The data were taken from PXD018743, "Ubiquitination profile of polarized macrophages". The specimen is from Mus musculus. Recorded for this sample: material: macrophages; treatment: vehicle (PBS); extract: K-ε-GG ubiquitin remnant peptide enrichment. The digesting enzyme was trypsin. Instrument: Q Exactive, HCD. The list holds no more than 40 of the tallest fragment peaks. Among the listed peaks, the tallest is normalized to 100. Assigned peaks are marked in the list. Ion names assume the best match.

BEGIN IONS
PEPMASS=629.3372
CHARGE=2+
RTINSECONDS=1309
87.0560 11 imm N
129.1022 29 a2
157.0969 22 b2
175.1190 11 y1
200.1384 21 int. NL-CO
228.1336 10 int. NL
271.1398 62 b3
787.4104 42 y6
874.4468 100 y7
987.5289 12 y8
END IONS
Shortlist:
#1 GVNLSGGQK(+114.04)QR (firm, 99%)
Monoisotopic mass: 1256.6585 Da
Precursor mass error: +1.0 ppm
Matched intensity: 100%
Bonds covered: 5 of 10
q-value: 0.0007
Observed mass: 1256.660 Da
Order not shown by the fragments: G1-V2, G6-Q10